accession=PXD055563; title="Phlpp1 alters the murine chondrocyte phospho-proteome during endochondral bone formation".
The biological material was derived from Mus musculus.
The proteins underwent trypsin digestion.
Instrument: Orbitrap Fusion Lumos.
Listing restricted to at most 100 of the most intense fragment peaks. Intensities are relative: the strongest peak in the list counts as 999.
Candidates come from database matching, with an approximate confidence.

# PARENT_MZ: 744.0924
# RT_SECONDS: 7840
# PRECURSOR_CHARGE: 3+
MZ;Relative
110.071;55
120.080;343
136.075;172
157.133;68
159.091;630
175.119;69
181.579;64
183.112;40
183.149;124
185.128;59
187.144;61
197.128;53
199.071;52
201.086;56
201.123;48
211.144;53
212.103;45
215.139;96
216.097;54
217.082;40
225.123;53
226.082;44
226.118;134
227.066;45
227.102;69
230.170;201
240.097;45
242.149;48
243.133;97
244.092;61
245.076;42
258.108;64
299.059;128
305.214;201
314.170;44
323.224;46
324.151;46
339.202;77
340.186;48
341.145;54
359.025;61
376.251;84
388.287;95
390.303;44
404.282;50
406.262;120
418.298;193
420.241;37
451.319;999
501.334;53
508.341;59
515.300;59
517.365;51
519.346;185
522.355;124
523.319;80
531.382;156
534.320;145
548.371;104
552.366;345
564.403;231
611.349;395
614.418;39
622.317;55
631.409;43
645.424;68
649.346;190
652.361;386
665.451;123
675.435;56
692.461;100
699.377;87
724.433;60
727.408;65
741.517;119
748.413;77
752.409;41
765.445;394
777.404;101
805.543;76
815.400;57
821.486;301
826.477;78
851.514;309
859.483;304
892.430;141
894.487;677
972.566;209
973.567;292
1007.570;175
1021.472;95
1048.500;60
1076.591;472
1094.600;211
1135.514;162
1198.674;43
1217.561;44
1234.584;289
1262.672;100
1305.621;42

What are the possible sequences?
* [TMTpro]-AFELELSWVGELTK[TMTpro], 99%

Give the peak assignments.
120.080 [Imm-F], 159.091 [Imm-W], 305.214 [tag ion], 376.251 [b1], 451.319 [y1], 523.319 [b2], 552.366 [y2], 652.361 [b3], 665.451 [y3], 765.445 [b4], 851.514 [y5], 894.487 [b5], 1007.570 [b6], 1076.591 [b7-H2O], 1094.600 [b7], 1262.672 [b8-H2O]

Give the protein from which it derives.
Proteasome subunit alpha type-3 (Psma3, O70435), residues 209 to 222.

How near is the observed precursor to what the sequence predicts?
The computed m/z is 744.0920; the error is therefore +0.5 ppm.

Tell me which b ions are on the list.
b1, b2, b3, b4, b5, b6 and b7.

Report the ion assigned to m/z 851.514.
m/z 851.514 is identified as y5, representing the last 5 residues (GELTK), charge 1+.